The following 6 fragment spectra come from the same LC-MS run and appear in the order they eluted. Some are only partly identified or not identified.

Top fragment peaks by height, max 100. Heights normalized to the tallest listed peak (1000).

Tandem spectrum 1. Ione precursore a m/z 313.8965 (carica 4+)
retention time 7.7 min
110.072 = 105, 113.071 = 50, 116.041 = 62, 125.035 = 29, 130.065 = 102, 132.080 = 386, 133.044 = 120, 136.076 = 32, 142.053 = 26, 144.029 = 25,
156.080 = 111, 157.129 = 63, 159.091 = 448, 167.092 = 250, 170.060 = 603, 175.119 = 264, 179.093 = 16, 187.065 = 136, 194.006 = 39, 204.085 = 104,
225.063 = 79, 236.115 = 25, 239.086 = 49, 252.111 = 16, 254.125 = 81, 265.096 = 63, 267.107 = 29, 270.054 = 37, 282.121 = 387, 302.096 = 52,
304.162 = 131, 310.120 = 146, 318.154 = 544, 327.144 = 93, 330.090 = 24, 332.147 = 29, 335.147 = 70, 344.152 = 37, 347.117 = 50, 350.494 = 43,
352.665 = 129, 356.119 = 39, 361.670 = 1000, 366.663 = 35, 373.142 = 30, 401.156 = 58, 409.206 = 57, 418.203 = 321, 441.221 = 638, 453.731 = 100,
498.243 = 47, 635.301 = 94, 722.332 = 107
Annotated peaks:
  175.119 y1 +R
  304.162 y2 +E
  441.221 y3 +H
  635.301 y4 +H[Carbamidomethyl]
  318.154 y4^2+
  722.332 y5 +S
  361.670 y5^2+
  453.731 y7^2+ +AL
  347.117 b2 +WC[Carbamidomethyl]
  352.665 y5-H2O^2+
  409.206 y6-H2O^2+
  254.125 internal SH[Carbamidomethyl]-CO
  267.107 internal HE
  282.121 internal SH[Carbamidomethyl]
  332.147 internal H[Carbamidomethyl]H
  110.072 immonium H
  133.044 immonium C(cam)
  159.091 immonium W
ID: WC[Carbamidomethyl]ALSH[Carbamidomethyl]HER
Probability: 50%
Next best: WC[Carbamidomethyl]ALSHH[Carbamidomethyl]ER, probability 25%
The site of the modification is ambiguous.
Measured neutral mass: 1251.557 Da

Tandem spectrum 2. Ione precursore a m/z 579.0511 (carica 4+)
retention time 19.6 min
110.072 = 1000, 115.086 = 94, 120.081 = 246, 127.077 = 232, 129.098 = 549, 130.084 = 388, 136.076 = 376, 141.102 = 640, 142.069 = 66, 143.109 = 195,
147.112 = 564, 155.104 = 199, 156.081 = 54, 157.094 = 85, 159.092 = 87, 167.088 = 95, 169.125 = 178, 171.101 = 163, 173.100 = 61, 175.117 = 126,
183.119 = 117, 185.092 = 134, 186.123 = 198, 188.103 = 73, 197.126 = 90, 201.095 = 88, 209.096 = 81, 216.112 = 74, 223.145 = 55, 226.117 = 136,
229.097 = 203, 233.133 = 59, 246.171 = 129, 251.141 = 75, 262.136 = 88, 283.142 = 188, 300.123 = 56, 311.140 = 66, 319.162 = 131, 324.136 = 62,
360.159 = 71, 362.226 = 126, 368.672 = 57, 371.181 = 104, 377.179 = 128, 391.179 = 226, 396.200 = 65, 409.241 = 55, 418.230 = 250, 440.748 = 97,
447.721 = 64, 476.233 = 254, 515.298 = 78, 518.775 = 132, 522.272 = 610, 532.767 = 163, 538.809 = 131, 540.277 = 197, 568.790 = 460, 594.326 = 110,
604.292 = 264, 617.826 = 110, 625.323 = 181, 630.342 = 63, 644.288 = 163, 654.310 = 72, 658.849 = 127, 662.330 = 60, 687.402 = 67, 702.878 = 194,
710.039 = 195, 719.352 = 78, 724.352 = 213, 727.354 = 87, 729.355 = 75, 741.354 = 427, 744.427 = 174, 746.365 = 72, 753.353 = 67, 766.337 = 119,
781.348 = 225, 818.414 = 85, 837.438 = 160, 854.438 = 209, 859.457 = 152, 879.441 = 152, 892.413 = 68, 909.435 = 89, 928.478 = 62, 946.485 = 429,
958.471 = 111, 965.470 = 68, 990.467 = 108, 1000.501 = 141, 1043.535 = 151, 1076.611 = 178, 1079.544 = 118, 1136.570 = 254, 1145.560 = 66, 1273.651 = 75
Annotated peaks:
  147.112 y1 +K
  262.136 y2 +D
  319.162 y3 +G
  418.230 y4 +V
  604.292 y6 +AD
  741.354 y7 +H
  371.181 y7^2+
  854.438 y8 +L
  1079.544 y10 +PQ
  540.277 y10^2+
  1136.570 y11 +G
  568.790 y11^2+
  625.323 y12^2+ +L
  710.039 y20^3+
  186.123 b1 +[Carbamidomethyl]-K
  644.288 b5
  781.348 b6 +H
  391.179 b6^2+
  447.721 b7^2+ +L
  476.233 b8^2+ +G
  532.767 b9^2+ +I
  617.826 b11^2+ +LG
  594.326 b16^3+
  965.470 y9-NH3
  120.081 b2-H2O^2+
  185.092 b3-NH3^2+
  753.353 a6
  283.142 internal GPQ
  662.330 internal PQLHAD
  110.072 immonium H
ID: [Carbamidomethyl]-KAEEEHLGILGPQLHADVGDK
Probability: 40%
Next best: K[Carbamidomethyl]AEEEHLGILGPQLHADVGDK, probability 25%
The site of the modification is ambiguous.
Measured neutral mass: 2312.175 Da

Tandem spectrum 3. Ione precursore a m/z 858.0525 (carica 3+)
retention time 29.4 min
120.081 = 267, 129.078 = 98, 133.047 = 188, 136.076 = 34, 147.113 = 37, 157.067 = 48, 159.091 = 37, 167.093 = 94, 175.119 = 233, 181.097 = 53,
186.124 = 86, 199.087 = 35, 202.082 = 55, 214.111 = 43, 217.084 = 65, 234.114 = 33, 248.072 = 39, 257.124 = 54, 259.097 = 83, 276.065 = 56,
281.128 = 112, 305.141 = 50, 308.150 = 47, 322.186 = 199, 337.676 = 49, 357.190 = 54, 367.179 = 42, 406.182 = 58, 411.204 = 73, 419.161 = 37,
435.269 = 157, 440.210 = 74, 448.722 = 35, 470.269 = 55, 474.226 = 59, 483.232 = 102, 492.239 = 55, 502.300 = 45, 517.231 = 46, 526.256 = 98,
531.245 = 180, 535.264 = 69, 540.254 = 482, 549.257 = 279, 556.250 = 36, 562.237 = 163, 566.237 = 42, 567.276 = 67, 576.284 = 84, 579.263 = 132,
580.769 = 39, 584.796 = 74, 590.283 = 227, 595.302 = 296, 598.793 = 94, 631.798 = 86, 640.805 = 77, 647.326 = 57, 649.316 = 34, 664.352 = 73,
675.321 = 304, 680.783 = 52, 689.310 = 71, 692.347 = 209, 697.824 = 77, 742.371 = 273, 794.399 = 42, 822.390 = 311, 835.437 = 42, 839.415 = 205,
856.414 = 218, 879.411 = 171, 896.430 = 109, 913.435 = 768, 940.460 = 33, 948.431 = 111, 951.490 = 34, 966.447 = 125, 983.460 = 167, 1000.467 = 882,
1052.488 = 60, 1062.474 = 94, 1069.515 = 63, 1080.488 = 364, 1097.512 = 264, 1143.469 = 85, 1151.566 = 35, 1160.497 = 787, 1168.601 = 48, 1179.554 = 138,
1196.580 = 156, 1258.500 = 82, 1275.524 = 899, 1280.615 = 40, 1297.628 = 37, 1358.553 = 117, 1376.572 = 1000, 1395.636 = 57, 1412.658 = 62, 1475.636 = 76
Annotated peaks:
  175.119 y1 +R
  322.186 y2 +F
  435.269 y3 +L
  595.302 y4 +C[Carbamidomethyl]
  742.371 y5 +F
  856.414 y6 +N
  913.435 y7 +G
  1000.467 y8 +S
  1160.497 y9 +C[Carbamidomethyl]
  1275.524 y10 +D
  1376.572 y11 +T
  1475.636 y12 +V
  257.124 b2 +QQ
  579.263 b4 +QH[Carbamidomethyl]
  692.347 b5 +L
  839.415 b6 +F
  896.430 b7 +G
  448.722 b7^2+
  983.460 b8 +S
  492.239 b8^2+
  1097.512 b9 +N
  549.257 b9^2+
  1196.580 b10 +V
  598.793 b10^2+
  1297.628 b11 +T
  649.316 b11^2+
  1412.658 b12 +D
  1143.469 y9-NH3
  1258.500 y10-NH3
  1358.553 y11-H2O
  562.237 b4-NH3
  281.128 b4-H2O^2+
  675.321 b5-NH3
  337.676 b5-H2O^2+
  822.390 b6-NH3
  411.204 b6-H2O^2+
  879.411 b7-NH3
  440.210 b7-NH3^2+
  966.447 b8-NH3
  483.232 b8-H2O^2+
  1080.488 b9-NH3
  540.254 b9-H2O^2+
  1179.554 b10-NH3
  590.283 b10-NH3^2+
  640.805 b11-NH3^2+
  1395.636 b12-NH3
  697.824 b12-H2O^2+
  357.190 a3
  664.352 a5
  1069.515 a9
  202.082 internal SN
  217.084 internal TD
  248.072 internal C[Carbamidomethyl]S
  276.065 internal DC[Carbamidomethyl]
  120.081 immonium F
ID: QQQH[Carbamidomethyl]LFGSNVTDC[Carbamidomethyl]SGNFC[Carbamidomethyl]LFR
Probability: 75%
Measured neutral mass: 2571.136 Da

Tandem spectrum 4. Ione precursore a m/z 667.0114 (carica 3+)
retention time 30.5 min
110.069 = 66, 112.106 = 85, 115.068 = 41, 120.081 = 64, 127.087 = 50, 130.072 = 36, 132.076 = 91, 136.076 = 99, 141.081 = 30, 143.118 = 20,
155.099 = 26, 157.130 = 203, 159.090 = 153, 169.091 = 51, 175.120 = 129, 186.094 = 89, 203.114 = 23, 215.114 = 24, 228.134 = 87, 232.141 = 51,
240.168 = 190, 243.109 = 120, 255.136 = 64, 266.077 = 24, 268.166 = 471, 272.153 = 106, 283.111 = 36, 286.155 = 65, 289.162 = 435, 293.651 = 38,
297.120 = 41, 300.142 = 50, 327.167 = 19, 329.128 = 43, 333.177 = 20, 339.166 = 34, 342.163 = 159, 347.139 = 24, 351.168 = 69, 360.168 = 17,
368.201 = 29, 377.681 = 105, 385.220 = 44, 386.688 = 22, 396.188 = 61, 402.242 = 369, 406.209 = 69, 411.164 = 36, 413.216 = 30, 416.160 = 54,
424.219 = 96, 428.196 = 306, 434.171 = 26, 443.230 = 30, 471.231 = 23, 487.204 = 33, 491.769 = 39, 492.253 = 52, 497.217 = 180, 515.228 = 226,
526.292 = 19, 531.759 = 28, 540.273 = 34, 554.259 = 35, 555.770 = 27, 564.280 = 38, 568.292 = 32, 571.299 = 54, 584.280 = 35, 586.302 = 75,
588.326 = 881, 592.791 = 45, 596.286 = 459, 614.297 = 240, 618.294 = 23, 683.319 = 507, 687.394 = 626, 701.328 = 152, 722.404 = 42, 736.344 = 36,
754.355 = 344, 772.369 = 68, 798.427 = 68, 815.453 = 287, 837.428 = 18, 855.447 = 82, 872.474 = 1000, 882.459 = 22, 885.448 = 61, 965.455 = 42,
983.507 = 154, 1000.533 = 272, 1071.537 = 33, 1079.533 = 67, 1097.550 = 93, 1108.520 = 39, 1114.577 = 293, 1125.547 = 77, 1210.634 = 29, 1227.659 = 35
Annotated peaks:
  175.120 y1 +R
  232.141 y2 +G
  289.162 y3 +G
  402.242 y4 +I
  588.326 y5 +W
  687.394 y6 +V
  815.453 y7 +Q
  872.474 y8 +G
  1000.533 y9 +Q
  1114.577 y10 +N
  1227.659 y11 +L
  268.166 b2 +[Delta:H(2)C(2)]-IQ
  428.196 b3 +C[Carbamidomethyl]
  515.228 b4 +S
  614.297 b5 +V
  701.328 b6 +S
  772.369 b7 +A
  885.448 b8 +L
  215.114 y2-NH3
  385.220 y4-NH3
  571.299 y5-NH3
  286.155 y5-NH3^2+
  798.427 y7-NH3
  855.447 y8-NH3
  983.507 y9-NH3
  492.253 y9-NH3^2+
  1097.550 y10-NH3
  1210.634 y11-NH3
  497.217 b4-H2O
  596.286 b5-H2O
  683.319 b6-H2O
  754.355 b7-H2O
  240.168 a2
  586.302 a5
  228.134 internal LN
  243.109 internal NQ
  329.128 internal C[Carbamidomethyl]SV-H2O
  347.139 internal C[Carbamidomethyl]SV
  413.216 internal LNQG
  434.171 internal C[Carbamidomethyl]SVS
  159.090 immonium W
ID: [Delta:H(2)C(2)]-IQC[Carbamidomethyl]SVSALNQGQVWIGGR
Probability: 90%
Organism: Homo sapiens
Measured neutral mass: 1998.012 Da

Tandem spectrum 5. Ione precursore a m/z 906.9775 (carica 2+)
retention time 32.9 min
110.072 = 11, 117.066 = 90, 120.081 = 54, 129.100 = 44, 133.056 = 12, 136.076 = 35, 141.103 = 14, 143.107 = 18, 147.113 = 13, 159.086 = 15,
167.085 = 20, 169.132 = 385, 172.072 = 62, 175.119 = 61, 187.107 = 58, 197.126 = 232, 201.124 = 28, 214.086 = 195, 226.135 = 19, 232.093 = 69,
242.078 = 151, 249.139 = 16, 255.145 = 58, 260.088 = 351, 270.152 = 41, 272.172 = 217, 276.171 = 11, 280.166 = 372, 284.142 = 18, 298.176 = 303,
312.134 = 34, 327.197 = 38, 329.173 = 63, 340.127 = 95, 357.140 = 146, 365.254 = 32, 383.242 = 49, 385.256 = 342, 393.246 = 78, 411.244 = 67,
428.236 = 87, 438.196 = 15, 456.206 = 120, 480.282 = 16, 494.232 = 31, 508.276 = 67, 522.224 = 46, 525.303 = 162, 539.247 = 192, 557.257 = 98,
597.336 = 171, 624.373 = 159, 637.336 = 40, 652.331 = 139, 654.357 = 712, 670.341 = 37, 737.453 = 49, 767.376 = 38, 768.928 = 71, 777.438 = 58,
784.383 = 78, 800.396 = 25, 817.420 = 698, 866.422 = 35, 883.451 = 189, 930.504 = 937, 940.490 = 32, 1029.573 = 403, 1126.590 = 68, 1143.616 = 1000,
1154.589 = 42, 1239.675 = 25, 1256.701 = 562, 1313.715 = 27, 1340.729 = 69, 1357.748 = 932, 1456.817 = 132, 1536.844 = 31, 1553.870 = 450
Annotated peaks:
  175.119 y1 +R
  272.172 y2 +P
  385.256 y3 +L
  597.336 y5 +PD
  654.357 y6 +G
  817.420 y7 +Y
  930.504 y8 +L
  1029.573 y9 +V
  1143.616 y10 +N
  1256.701 y11 +L
  1357.748 y12 +T
  1456.817 y13 +V
  1553.870 y14 +P
  777.438 y14^2+
  260.088 b2 +[Carbamidomethyl]-SD
  357.140 b3 +P
  456.206 b4 +V
  557.257 b5 +T
  670.341 b6 +L
  784.383 b7 +N
  883.451 b8 +V
  255.145 y2-NH3
  637.336 y6-NH3
  800.396 y7-NH3
  1126.590 y10-NH3
  1239.675 y11-NH3
  1340.729 y12-NH3
  1536.844 y14-NH3
  768.928 y14-NH3^2+
  242.078 b2-H2O
  438.196 b4-H2O
  539.247 b5-H2O
  652.331 b6-H2O
  866.422 b8-NH3
  117.066 a1
  232.093 a2
  201.124 internal VT
  280.166 internal PVT-H2O
  298.176 internal PVT
  525.303 internal PVTLN
  624.373 internal PVTLNV
  136.076 immonium Y
ID: [Carbamidomethyl]-SDPVTLNVLYGPDLPR
Probability: 55%
Next best: SD[Carbamidomethyl]PVTLNVLYGPDLPR, probability 15%
The site of the modification is ambiguous.
Measured neutral mass: 1811.940 Da

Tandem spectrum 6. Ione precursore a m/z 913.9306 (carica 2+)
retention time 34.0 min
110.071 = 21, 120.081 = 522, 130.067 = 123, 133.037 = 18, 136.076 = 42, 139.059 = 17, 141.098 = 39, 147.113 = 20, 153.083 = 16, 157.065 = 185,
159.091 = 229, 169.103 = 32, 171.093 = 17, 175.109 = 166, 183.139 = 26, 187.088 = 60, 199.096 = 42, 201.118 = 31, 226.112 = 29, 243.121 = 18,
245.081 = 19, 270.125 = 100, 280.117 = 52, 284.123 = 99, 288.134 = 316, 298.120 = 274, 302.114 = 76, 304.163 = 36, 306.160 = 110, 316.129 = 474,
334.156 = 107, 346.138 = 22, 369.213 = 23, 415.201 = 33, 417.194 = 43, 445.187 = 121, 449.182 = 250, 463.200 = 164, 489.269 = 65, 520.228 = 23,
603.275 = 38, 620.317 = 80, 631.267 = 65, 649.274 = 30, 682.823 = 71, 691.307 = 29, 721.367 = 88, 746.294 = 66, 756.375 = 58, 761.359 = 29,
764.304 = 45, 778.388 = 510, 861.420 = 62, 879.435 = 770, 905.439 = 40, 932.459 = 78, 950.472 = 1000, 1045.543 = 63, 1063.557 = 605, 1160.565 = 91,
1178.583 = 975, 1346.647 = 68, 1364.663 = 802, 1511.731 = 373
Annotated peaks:
  304.163 y2 +ER
  620.317 y4 +MK[Carbamidomethyl]
  721.367 y5 +T
  778.388 y6 +G
  879.435 y7 +T
  950.472 y8 +A
  1063.557 y9 +L
  1178.583 y10 +D
  1364.663 y11 +W
  1511.731 y12 +F
  756.375 y12^2+
  316.129 b2 +EW
  463.200 b3 +F
  649.274 b4 +W
  764.304 b5 +D
  761.359 y6-NH3
  861.420 y7-H2O
  932.459 y8-H2O
  1045.543 y9-H2O
  1160.565 y10-H2O
  1346.647 y11-H2O
  298.120 b2-H2O
  445.187 b3-H2O
  631.267 b4-H2O
  746.294 b5-H2O
  288.134 a2
  302.114 internal WD
  306.160 internal WF-CO
  334.156 internal WF
  415.201 internal WDL
  449.182 internal FWD
  120.081 immonium F
  159.091 immonium W
ID: EWFWDLATGTMK[Carbamidomethyl]ER
Probability: 70%
Measured neutral mass: 1825.847 Da

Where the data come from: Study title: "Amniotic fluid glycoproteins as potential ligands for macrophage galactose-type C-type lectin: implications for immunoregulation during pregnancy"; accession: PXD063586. Source organism: Homo sapiens. The study tests whether human amniotic fluid glycoproteins bind the macrophage galactose-type C-type lectin (MGL, CLEC10A), a possible immunoregulatory route during pregnancy. Amniotic fluid proteins were isolated by MGL pull-down and by the GalNAc-binding lectins WFL and VVL, and identified by LC-MS/MS. MGL-isolated proteins were also separated by gel into fractions. The proteins had been digested by trypsin. The spectra were recorded on Orbitrap Exploris 480.